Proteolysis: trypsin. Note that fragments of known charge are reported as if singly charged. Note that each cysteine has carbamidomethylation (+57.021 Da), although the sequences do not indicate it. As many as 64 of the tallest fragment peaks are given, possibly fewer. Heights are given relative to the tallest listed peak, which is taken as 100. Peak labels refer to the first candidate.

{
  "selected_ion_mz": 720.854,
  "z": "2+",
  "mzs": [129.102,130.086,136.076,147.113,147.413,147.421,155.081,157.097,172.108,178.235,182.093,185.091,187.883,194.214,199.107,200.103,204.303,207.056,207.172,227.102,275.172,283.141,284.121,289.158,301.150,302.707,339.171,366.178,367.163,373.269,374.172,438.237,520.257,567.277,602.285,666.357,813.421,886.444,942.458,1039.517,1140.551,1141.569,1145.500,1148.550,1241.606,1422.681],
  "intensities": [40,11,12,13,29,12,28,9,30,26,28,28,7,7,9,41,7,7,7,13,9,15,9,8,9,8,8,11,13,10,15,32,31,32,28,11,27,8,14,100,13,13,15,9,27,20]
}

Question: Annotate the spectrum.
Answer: 147.113 y1 +K, 275.172 y2 +Q, 438.237 y3 +Y, 567.277 y4 +E, 666.357 y5 +V, 813.421 y6 +F, 942.458 y7 +E, 1039.517 y8 +P, 520.257 y8++, 1140.551 y9 +T, 1241.606 y10 +T, 200.103 b2 +QA, 301.150 b3 +T, 129.102 y1-H2O, 130.086 y1-NH3, 182.093 b2-H2O, 283.141 b3-H2O, 284.121 b3-NH3, 172.108 a2, 199.107 int. TP, 227.102 int. PE, 374.172 int. PEF, 602.285 int. PEFVE, 136.076 imm(Y)

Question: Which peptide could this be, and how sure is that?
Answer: QATTPEFVEYQK (99%)

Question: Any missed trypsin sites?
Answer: Missed sites: 0.

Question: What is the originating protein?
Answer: Serine hydroxymethyltransferase (LOC118264377, A0A9R0CXL6, Spodoptera frugiperda), residues 353 to 364 (not unique: other genes encoding it, 2).